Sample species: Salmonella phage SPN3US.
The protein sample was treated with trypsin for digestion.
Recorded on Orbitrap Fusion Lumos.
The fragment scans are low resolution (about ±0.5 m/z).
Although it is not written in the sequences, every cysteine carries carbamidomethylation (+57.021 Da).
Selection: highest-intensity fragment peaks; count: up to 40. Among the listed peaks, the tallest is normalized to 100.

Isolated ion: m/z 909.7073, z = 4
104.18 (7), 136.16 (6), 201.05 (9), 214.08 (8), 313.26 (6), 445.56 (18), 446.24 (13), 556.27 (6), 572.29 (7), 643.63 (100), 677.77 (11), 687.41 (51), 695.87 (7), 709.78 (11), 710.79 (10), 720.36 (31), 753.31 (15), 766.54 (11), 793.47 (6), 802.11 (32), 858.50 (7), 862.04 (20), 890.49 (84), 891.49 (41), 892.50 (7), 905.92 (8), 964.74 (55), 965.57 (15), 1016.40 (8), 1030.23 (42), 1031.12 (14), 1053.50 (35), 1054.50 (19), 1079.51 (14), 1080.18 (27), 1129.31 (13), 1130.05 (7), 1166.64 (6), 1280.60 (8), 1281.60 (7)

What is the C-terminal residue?
Arginine, symbol R.

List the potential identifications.
RGQDDAIMEQHHIAPIDMVVVNLYPFAETVAR [firm]

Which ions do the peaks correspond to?
104.18: imm(M); 136.16: imm(Y); 214.08: b2; 445.56: y8++; 446.24: y4; 572.29: b5; 643.63: b17+++; 687.41: b18+++; 709.78: b12++; 720.36: b19+++; 753.31: b20+++; 766.54: b13++; 793.47: y7; 802.11: b14++; 862.04: b23+++; 890.49: y8; 891.49: y8 iso1; 964.74: b17++; 1016.40: b9; 1030.23: b18++; 1053.50: y9; 1054.50: y9 iso1; 1079.51: b19++; 1129.31: b20++; 1166.64: y10; 1280.60: y11